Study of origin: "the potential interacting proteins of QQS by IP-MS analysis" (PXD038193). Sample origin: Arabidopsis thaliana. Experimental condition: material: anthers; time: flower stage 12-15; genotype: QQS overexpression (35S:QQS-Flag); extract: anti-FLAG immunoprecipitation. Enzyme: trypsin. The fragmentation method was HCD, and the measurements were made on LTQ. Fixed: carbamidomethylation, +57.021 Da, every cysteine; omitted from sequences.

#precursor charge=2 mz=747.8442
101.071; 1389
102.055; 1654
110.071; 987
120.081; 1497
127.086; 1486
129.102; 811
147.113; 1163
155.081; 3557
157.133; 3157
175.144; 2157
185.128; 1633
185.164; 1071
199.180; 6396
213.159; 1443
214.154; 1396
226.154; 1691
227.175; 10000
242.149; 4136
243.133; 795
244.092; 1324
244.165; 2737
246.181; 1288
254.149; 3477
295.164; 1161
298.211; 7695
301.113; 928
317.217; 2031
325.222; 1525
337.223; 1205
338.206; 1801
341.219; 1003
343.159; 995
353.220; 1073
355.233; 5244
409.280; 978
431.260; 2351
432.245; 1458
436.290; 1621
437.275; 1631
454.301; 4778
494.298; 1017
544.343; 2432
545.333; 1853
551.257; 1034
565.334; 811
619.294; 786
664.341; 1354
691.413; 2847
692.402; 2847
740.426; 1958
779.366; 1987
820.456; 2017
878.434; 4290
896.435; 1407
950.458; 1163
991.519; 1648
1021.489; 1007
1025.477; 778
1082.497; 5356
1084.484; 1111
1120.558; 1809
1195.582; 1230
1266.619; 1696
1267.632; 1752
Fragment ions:
101.071,immonium Q
343.159,b3
619.294,y5
950.458,y8
1021.489,y9
Peptide matches: {"VDQMASLMGNWSR": "highly likely"}
Modified residues: none; Molecular formula: C62H99N19O20S2; Precursor mass error: -1.1 ppm; Explained intensity: 4%; Bond coverage: 4 of 12; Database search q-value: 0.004; Precursor neutral mass: 1493.674 Da; Order not shown by the fragments: V1-Q3, S6-M8, G9-R13